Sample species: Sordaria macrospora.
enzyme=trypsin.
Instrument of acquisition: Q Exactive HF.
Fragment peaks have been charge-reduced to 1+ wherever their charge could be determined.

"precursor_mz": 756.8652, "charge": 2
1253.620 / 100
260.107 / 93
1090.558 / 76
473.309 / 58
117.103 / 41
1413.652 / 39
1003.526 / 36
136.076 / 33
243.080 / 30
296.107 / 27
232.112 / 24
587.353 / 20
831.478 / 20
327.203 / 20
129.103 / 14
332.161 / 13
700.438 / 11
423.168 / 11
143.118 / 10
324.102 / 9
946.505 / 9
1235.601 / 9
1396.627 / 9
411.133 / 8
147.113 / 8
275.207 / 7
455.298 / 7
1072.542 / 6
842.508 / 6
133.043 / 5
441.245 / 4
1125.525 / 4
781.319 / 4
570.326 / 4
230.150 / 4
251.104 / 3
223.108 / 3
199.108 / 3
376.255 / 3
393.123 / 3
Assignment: VC[Carbamidomethyl]YSGDMLNPTKK 99%
Share of listed intensity explained: 86%
Protein: Pyruvate carboxylase (SMACR_05967, A0A8S8ZUM7)
Location: 677-689
Cleavage: one end was not made by the enzyme
Peak assignments: {"147.113": "y1", "275.207": "y2", "376.255": "y3", "473.309": "y4", "587.353": "y5", "700.438": "y6", "831.478": "y7", "946.505": "y8", "1003.526": "y9", "1090.558": "y10", "1253.620": "y11", "1413.652": "y12", "260.107": "b2", "423.168": "b3", "129.103": "y1-18", "455.298": "y4-18", "570.326": "y5-17", "1072.542": "y10-18", "1235.601": "y11-18", "1396.627": "y12-17", "232.112": "a2", "199.108": "PT internal", "223.108": "YS-28 internal", "230.150": "TK internal", "251.104": "YS internal", "296.107": "C[Carbamidomethyl]Y-28 internal", "324.102": "C[Carbamidomethyl]Y internal", "327.203": "PTK internal", "393.123": "C[Carbamidomethyl]YS-18 internal", "411.133": "C[Carbamidomethyl]YS internal", "441.245": "NPTK internal", "133.043": "imm C(cam)", "136.076": "imm Y"}